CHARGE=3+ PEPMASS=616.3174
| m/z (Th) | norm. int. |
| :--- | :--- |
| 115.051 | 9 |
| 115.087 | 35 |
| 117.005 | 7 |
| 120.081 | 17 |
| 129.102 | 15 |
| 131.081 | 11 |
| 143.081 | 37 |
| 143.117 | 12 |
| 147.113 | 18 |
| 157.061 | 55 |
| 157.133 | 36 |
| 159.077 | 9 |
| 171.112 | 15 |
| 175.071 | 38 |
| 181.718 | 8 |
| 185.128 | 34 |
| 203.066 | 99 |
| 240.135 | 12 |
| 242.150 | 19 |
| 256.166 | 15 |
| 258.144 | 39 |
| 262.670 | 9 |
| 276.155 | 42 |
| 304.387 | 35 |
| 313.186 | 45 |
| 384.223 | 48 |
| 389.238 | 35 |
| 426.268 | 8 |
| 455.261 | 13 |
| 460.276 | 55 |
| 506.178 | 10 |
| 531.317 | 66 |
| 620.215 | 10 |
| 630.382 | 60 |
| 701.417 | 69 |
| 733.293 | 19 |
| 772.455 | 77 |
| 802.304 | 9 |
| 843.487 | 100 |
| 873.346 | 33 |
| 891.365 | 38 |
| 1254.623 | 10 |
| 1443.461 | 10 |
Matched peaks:
- 147.11: y1
- 276.16: y2
- 389.24: y3
- 460.28: y4
- 531.32: y5
- 630.38: y6
- 701.42: y7
- 772.46: y8
- 843.49: y9
- 203.07: b2
- 506.18: b5
- 620.22: b6
- 733.29: b7
- 891.37: b9
- 129.10: y1-H2O
- 258.14: y2-H2O
- 175.07: a2
- 115.09: internal AA-CO
- 131.08: internal SA-CO
- 143.08: internal AA
- 143.12: internal AV-CO
- 157.13: internal AI-CO
- 159.08: internal SA
- 171.11: internal AV
- 185.13: internal AI
- 242.15: internal AAV
- 256.17: internal AIA
- 313.19: internal AAAV
Matches: {"SDSDTNISAIAAAVAAIEK": "99%"}
Formula: C77H131N21O31 | Monoisotopic mass: 1845.9320 Da | Mass error: -0.9 ppm | Backbone bonds with an ion: 14 of 18 | From protein: Uncharacterized protein (PCOR1329_LOCUS36283, A0ABN9T7B2) | Residues: 137-155 | Observed mass: 1845.930 Da | Residues whose order the peaks leave open: S1-D2, S3-T5, S8-A9

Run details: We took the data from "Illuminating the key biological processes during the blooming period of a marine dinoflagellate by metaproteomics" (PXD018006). Biological source: Prorocentrum donghaiense. Trypsin digestion, Strata-X C18 desalting, high-pH reversed-phase fractionation into 10 fractions, each analysed twice by nano-LC-MS/MS on a Q Exactive HF, data-dependent top-30 acquisition, label-free. Sample details: material: cells (field phytoplankton); setting: coastal sea, dinoflagellate bloom area; extract: tryptic peptides, high-pH reversed-phase fraction. Protease: trypsin. Acquired on Q Exactive HF with HCD.